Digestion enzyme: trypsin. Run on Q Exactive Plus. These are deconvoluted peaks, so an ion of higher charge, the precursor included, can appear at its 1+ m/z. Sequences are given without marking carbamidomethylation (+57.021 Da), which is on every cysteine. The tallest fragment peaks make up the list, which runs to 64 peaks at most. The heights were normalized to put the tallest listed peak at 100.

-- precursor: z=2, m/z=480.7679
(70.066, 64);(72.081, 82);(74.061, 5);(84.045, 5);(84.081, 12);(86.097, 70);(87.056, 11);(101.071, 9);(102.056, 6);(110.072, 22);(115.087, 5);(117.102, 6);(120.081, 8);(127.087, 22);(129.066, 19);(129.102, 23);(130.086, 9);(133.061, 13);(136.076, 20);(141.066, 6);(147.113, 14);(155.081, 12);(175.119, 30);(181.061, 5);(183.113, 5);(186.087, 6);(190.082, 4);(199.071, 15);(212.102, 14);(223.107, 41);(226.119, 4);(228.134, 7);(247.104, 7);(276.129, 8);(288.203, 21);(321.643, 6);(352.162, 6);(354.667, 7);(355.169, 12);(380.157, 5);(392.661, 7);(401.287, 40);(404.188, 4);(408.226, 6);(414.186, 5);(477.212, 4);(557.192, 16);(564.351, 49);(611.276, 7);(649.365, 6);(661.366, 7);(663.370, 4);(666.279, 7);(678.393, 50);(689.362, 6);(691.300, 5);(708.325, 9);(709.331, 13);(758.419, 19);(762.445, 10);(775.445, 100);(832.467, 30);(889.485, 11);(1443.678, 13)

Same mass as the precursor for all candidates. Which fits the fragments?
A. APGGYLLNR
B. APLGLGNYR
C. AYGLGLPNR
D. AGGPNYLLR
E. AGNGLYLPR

The answer is AGGPNYLLR, option D.

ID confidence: high
Fragment annotation: 70.066 (imm(P)) | 86.097 (imm(L/I)) | 87.056 (imm(N)) | 101.071 (a2) | 127.087 (internal GP-CO) | 129.066 (b2) | 136.076 (imm(Y)) | 155.081 (internal GP) | 175.119 (y1) | 186.087 (b3) | 212.102 (internal PN) | 288.203 (y2) | 380.157 (b5-NH3) | 401.287 (y3) | 408.226 (y7-NH3++) | 564.351 (y4) | 661.366 (y5-NH3) | 678.393 (y5) | 758.419 (y6-NH3) | 775.445 (y6) | 832.467 (y7) | 889.485 (y8)